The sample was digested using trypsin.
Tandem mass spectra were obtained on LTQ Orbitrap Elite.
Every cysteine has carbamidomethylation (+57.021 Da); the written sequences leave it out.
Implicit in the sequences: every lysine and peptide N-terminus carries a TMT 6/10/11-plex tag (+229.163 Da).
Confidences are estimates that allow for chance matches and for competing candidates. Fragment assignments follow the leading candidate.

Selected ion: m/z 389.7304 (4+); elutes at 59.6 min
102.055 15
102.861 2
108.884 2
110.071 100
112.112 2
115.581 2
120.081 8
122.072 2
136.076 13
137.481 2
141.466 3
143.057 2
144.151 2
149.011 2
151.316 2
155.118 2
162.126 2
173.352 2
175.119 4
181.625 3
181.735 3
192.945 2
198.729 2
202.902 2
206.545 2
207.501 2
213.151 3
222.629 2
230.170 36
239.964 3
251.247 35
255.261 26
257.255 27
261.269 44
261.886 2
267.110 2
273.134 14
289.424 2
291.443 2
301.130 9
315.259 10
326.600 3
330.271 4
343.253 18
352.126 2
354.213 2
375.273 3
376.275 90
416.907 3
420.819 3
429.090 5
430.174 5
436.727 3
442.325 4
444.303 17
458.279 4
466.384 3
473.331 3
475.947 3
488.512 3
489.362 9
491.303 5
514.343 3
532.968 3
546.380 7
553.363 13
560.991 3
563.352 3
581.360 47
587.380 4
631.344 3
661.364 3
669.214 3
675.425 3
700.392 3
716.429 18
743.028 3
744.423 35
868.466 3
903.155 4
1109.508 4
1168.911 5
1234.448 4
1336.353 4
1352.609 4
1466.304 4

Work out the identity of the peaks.
imm(E) at 102.055; imm(H) at 110.071; imm(Y) at 136.076; intact tag at 230.170; int(HE) at 267.110; int(HY-CO) at 273.134; int(HY) at 301.130; a1 at 315.259; b1 at 343.253; y1 at 376.275; int(YHE) at 430.174; b2 at 444.303; y2 at 489.362; y3 at 546.380; a3 at 553.363; b3-H2O at 563.352; b3 at 581.360; y4 at 675.425; a4 at 716.429; b4 at 744.423

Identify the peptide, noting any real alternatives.
LTHYHEGLK, probability 99%

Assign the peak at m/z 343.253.
Peak at m/z 343.253, assigned b1: the first residue (L), charge 1+.

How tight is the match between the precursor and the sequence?
+0.1 ppm, based on a calculated m/z of 389.7304.

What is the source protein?
procollagen-lysine 5-dioxygenase (MGAL_10B048243, A0A8B6E669), residues 708 to 716.